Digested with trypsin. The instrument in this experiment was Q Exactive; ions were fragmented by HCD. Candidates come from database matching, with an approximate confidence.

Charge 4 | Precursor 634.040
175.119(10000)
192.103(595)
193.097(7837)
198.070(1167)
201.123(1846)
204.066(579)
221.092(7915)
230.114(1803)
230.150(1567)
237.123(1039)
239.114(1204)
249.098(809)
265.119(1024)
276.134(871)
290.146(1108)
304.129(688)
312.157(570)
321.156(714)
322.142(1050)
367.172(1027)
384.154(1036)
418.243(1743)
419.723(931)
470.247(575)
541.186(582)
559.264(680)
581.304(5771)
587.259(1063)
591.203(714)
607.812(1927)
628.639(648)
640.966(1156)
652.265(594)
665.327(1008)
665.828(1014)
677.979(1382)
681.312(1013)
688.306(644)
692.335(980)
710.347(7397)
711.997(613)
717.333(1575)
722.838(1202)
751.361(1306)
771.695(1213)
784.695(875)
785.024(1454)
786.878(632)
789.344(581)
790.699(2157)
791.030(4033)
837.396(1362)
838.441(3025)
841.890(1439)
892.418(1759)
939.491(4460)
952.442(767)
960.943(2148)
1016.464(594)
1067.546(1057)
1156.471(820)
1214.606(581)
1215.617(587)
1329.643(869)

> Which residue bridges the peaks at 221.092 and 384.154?
The spacing comes out at 163.062. That corresponds to tyrosine (Y), residue mass 163.063.

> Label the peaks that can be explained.
m/z 175.119: y1
m/z 290.146: y2
m/z 418.243: y3
m/z 581.304: y4
m/z 710.347: y5
m/z 838.441: y6
m/z 419.723: y6++
m/z 939.491: y7
m/z 470.247: y7++
m/z 1067.546: y8
m/z 1214.606: y9
m/z 607.812: y9++
m/z 1329.643: y10
m/z 665.327: y10++
m/z 722.838: y11++
m/z 841.890: y13++
m/z 892.418: y14++
m/z 960.943: y15++
m/z 640.966: y15+++
m/z 717.333: y17+++
m/z 771.695: y18+++
m/z 790.699: y19+++
m/z 221.092: b2
m/z 384.154: b3
m/z 692.335: y5-H2O
m/z 952.442: y15-NH3++
m/z 1016.464: y16-NH3++
m/z 193.097: a2
m/z 230.114: internal TQ
m/z 230.150: internal TK
m/z 237.123: internal YT-CO
m/z 239.114: internal HT
m/z 265.119: internal YT
m/z 276.134: internal FQ
m/z 304.129: internal GYT-H2O
m/z 322.142: internal GYT
m/z 367.172: internal TQH
m/z 665.828: y10++ iso1
m/z 791.030: y19+++ iso1
m/z 1215.617: y9 iso1

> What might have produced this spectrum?
YGYTQHTTHDDFQTKEYKDR
Certainty: very strong

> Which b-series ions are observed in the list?
b2 and b3.

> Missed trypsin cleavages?
Count: 2. Location: after K15 and K18.